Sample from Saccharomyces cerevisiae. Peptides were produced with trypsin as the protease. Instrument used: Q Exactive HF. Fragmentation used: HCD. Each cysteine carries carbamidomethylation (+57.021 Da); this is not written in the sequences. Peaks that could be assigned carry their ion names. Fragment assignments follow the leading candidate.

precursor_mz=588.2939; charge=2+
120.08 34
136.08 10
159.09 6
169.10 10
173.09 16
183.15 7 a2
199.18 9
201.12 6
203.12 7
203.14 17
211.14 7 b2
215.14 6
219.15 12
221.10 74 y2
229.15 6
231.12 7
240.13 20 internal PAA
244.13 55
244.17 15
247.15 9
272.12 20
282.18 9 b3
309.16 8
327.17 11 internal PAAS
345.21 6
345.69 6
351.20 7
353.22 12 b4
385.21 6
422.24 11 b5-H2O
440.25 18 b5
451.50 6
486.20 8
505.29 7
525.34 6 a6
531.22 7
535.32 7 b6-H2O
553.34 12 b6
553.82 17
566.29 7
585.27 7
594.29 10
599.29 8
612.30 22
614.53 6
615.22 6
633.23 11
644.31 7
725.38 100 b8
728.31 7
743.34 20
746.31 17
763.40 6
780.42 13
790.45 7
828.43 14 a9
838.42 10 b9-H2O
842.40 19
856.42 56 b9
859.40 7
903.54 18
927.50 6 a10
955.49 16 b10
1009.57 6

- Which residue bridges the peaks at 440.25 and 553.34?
  The observed gap, 113.09, agrees with the residue mass of leucine or isoleucine (L/I), 113.08.

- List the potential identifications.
  LPAASLGDMVMA
Conf.: firm
Other possibilities: nothing close

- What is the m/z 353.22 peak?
  m/z 353.22 = b4; the first 4 residues (LPAA), charge 1+.

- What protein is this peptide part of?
  Large ribosomal subunit protein uL14A (RPL23A, P0CX41), residues 49 to 60.

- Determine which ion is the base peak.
  At m/z 725.38 the ion is b8, which denotes the first 8 residues (LPAASLGD), charge 1+.